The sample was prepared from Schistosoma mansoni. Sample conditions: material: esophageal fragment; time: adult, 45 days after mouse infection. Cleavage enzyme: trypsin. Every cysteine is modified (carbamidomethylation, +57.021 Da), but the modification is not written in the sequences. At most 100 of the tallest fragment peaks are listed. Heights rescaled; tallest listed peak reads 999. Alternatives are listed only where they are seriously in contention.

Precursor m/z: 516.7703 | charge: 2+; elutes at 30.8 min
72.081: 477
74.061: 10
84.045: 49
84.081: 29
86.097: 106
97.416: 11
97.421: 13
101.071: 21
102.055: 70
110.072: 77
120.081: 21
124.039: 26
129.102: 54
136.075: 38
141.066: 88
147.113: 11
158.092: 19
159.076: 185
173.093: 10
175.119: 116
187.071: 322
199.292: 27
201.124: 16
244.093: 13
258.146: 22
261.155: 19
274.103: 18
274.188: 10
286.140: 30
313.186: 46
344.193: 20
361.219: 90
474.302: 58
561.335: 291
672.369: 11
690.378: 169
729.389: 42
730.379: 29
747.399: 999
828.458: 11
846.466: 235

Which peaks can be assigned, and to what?
175.12  y1
274.19  y2
361.22  y3
474.30  y4
561.34  y5
690.38  y6
747.40  y7
846.47  y8
187.07  b2
286.14  b3
158.09  y1-17
344.19  y3-17
672.37  y6-18
729.39  y7-18
730.38  y7-17
828.46  y8-18
159.08  a2
258.15  a3
201.12  SI internal
274.10  GES internal
72.08  immonium V
84.05  immonium E-18
86.10  immonium L/I
102.06  immonium E

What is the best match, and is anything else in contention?
- GEVGESISVR [99%]

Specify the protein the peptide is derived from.
Venom allergen-like (VAL) 11 protein (G4VC56), residues 59 to 68; it is shared, with other genes numbering 2.

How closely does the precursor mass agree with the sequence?
m/z (calc) = 516.7696; error = +1.3 ppm.